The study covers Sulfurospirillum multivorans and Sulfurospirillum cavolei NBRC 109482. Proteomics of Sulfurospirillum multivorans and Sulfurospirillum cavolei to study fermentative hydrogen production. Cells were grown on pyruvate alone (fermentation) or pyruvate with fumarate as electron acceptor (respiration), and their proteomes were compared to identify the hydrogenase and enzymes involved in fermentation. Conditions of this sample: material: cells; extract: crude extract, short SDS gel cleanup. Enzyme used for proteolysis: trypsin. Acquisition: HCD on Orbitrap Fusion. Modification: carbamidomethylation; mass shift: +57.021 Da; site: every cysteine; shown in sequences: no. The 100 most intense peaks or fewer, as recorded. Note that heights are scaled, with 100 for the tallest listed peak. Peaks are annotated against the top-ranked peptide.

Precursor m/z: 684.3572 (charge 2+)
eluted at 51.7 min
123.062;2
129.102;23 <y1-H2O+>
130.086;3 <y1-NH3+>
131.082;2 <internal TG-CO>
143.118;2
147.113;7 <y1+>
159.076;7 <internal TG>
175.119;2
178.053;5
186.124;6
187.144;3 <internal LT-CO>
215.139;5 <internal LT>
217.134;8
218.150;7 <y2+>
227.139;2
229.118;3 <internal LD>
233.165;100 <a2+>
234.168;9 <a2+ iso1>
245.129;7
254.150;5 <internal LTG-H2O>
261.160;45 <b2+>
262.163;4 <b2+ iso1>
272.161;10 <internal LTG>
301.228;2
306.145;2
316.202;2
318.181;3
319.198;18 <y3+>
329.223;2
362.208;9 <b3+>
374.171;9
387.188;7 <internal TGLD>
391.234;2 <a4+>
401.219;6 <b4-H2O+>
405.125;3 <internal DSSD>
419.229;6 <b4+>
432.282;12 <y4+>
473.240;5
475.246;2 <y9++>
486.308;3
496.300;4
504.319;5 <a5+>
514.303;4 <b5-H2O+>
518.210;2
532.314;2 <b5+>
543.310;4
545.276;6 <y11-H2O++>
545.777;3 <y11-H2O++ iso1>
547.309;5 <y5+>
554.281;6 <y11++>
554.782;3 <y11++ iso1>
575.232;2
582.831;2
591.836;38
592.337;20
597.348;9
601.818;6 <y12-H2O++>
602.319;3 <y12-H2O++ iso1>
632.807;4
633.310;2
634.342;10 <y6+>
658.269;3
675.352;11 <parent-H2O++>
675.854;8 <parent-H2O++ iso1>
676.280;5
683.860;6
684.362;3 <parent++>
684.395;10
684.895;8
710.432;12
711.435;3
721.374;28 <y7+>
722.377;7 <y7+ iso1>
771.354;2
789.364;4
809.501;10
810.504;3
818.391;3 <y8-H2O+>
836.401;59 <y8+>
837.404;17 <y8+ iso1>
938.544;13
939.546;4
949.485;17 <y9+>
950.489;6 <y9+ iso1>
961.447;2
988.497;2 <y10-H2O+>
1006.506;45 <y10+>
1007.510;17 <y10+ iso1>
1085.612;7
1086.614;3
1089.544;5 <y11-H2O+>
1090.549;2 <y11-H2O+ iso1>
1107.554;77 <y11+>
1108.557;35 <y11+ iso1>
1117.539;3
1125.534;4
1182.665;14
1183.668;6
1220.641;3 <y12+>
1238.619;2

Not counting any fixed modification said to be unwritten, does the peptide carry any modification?
The answer is no.

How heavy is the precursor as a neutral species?
1366.700 Da [(m/z − 1.00728) × 2].

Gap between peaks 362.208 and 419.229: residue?
Measured gap 57.021 versus residue mass 57.021: a match to glycine (G).

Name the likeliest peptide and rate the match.
FLTGLDSSDITAK
Conf.: 99%
Runners-up: none

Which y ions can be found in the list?
y1, y2, y3, y4, y5, y6, y7, y8, y9, y10, y11 and y12.